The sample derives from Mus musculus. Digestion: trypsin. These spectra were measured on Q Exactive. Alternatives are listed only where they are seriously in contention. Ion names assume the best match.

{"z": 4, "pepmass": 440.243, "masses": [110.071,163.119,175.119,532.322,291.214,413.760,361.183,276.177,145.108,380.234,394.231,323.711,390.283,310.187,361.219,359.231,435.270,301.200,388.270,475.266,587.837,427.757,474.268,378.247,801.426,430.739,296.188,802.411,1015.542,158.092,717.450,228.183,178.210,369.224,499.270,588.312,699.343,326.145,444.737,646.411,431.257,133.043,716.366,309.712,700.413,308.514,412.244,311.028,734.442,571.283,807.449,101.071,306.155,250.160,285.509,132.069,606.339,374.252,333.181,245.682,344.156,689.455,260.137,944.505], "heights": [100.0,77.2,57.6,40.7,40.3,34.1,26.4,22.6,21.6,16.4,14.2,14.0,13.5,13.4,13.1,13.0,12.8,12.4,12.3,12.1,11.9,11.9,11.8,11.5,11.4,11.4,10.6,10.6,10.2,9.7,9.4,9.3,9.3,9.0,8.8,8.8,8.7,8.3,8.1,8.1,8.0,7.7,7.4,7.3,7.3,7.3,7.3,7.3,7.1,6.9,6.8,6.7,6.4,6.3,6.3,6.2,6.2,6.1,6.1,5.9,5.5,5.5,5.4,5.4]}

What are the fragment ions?
175.119 [y1], 361.183 [y3], 474.268 [y4], 588.312 [y5], 716.366 [y6], 646.411 [b3], 323.711 [b3²⁺], 717.450 [b4], 359.231 [b4²⁺], 427.757 [b5²⁺], 285.509 [b5³⁺], 158.092 [y1-NH3], 344.156 [y3-NH3], 571.283 [y5-NH3], 699.343 [y6-NH3], 700.413 [b4-NH3], 689.455 [a4], 326.145 [int HST], 101.071 [imm. Q], 110.071 [imm. H], 145.108 [tag ion]

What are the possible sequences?
[+144.1021]-K[+144.1021]TQAHSTQNLGER
Match confidence: 99%
Competing matches: nothing close

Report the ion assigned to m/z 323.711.
m/z 323.711 is assigned as b3²⁺, that is, the first 3 residues (KTQ), charge 2+.

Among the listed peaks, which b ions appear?
b3, b4 and b5.

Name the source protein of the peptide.
Tektin-3 (Tekt3, Q6X6Z7), residues 137 to 149.

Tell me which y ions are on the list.
y1, y3, y4, y5 and y6.